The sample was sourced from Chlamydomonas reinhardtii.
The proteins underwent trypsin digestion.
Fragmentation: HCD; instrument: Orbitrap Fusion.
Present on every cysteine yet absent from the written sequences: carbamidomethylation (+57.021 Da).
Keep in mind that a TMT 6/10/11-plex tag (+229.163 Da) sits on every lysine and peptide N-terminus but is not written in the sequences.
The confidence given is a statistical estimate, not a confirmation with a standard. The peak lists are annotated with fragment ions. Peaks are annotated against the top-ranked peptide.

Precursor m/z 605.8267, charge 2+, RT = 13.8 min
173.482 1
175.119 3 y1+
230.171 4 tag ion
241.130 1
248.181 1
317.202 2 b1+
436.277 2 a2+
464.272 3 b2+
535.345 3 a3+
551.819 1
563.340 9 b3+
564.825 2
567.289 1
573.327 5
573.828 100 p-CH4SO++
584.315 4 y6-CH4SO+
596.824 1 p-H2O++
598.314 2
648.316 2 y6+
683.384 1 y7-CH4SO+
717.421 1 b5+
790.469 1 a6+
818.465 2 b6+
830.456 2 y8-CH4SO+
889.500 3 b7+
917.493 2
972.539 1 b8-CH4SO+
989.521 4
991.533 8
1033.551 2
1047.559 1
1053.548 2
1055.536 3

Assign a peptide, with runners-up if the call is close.
SFVPGTAM(ox)R
Est. probability: 99%

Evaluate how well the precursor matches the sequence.
The calculated value is m/z 605.8262, and the resulting error is +0.8 ppm.

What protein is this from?
Uncharacterized protein (CHLRE_07g335750v5, A8JCJ2), residues 54 to 62; the same sequence is also encoded elsewhere (other genes: 1).

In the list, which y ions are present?
y1 and y6.

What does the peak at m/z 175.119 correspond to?
It is y1+ at m/z 175.119: the last residue (R), charge 1+.